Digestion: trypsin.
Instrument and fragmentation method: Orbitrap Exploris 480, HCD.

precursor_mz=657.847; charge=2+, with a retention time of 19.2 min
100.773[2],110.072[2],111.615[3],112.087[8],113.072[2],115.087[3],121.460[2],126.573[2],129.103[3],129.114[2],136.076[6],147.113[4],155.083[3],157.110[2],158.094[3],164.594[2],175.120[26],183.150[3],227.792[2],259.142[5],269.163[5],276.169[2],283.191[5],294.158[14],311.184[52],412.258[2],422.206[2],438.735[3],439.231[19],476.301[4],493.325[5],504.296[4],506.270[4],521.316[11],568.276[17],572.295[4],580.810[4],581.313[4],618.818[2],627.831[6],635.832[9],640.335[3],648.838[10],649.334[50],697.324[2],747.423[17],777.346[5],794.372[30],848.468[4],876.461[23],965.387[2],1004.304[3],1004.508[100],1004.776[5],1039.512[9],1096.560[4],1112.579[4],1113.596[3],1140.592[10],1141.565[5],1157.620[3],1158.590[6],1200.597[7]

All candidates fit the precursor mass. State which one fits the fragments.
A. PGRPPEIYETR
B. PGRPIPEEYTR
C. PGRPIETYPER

B. The number of matched b and y ions is 9 for A, 14 for B and 8 for C.

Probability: 99%
Explained peaks: Imm-R-NH3 112.087, Imm-R 129.114, Imm-Y 136.076, b(2) 155.083, y(1)-H2O 157.110, y(1)-NH3 158.094, y(1) 175.120, y(2)-NH3 259.142, y(2) 276.169, a(3) 283.191, b(3)-NH3 294.158, b(3) 311.184, y(3)-NH3 422.206, b(8)^2 438.735, y(3) 439.231, a(5) 493.325, b(5)-NH3 504.296, b(5) 521.316, y(4) 568.276, y(9)-NH3^2 572.295, y(9)^2 580.810, y(9)^2 iso1 581.313, precursor-H2O^2 648.838, precursor-NH3^2 649.334, y(5) 697.324, b(7) 747.423, y(6)-NH3 777.346, y(6) 794.372, a(8) 848.468, b(8) 876.461, y(8) 1004.508, y(10)-NH3 1200.597